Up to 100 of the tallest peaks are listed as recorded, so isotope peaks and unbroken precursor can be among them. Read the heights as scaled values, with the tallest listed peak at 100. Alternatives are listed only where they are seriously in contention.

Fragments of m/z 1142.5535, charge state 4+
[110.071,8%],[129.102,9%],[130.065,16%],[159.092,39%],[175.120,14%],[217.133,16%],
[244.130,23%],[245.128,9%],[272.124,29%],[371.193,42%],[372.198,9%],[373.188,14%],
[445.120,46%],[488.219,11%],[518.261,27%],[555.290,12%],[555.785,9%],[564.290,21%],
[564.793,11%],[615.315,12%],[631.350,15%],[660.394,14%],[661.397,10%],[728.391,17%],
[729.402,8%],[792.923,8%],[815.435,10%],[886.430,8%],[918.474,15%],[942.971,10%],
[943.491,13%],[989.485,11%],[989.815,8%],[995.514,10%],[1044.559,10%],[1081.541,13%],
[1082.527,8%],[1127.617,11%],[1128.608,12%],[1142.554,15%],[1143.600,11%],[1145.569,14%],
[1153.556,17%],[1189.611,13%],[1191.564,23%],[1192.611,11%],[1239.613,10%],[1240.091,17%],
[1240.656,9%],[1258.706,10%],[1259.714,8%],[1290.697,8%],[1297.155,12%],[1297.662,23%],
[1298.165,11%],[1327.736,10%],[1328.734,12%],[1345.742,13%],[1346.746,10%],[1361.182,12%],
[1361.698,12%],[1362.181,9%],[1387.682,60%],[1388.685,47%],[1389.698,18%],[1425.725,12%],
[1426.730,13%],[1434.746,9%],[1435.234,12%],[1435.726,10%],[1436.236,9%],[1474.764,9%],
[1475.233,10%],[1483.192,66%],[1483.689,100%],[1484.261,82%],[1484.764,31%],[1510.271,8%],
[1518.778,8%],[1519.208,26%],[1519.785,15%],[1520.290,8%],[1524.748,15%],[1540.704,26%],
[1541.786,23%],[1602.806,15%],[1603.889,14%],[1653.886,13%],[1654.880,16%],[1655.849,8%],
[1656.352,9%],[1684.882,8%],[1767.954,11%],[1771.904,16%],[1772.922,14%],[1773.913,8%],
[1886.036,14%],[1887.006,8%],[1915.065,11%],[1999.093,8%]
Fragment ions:
- y1, 175.12
- y5, 660.39
- y7, 918.47
- y10, 1191.56
- y12, 1387.68
- y13, 1524.75
- y25++, 1483.19
- b6, 615.32
- b7, 728.39
- b8, 815.44
- b9, 943.49
- b11, 1145.57
- b15, 1602.81
- b11-H2O++, 564.29
- b12-H2O, 1240.66
- parent++++, 1142.55
- internal PFQ, 373.19
- internal PFQD, 488.22
- imm(H), 110.07
- imm(W), 159.09
- b11-H2O++ isotope, 564.79
- y5 isotope, 661.40
- y12 isotope, 1388.69
- y12 2nd isotope, 1389.70
- y25++ isotope, 1483.69
Candidate: KTGQEALSQTTISWAPFQDTSEYIISC(cam)HPVGTDEEPLQFR
Assignment confidence: good, 90%
Other possibilities: n/a
Theoretical neutral mass: 4566.1649 Da; Bonds covered: 12 of 39; Protein's organism: Homo sapiens

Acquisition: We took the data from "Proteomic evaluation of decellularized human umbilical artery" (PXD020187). The analysed material came from Homo sapiens. Peptides were generated by digestion with trypsin. Spectra were acquired by HCD fragmentation; the instrument was LTQ.